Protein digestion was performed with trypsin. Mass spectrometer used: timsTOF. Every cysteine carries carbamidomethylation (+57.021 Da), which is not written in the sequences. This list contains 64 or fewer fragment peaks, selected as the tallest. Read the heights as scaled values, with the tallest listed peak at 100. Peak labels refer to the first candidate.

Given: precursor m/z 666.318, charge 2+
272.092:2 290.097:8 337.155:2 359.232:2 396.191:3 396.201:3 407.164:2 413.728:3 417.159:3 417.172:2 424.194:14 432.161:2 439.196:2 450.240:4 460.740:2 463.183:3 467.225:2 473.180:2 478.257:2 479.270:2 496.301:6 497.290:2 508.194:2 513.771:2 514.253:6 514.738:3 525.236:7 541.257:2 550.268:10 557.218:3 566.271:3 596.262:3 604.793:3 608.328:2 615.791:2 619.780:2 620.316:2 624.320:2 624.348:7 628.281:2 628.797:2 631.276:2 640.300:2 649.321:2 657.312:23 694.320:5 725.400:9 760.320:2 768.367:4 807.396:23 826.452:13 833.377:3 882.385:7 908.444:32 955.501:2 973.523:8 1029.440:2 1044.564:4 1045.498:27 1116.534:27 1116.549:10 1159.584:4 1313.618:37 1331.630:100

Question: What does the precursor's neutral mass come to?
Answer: 1330.621 Da, where the mass equals 2 times (m/z − 1.00728).

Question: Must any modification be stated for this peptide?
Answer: Nope.

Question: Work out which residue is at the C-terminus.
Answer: Arginine, written R.

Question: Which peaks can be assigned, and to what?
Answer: y3 +FQR = 450.240; y5 +ED = 694.320; y6 +L = 807.396; y7 +T = 908.444; y8 +H = 1045.498; y9 +A = 1116.549; b4 = 424.194; b5 +T = 525.236; b8 +LED = 882.385; y8-18(2+) = 514.253; y8-17(2+) = 514.738; y9-17(2+) = 550.268; b4-17 = 407.164; b6-18 = 620.316; prec-18(2+) = 657.312; prec = 1331.630

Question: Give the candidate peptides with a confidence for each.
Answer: SQAHTLEDFQR
Confidence: very high
Also possible: none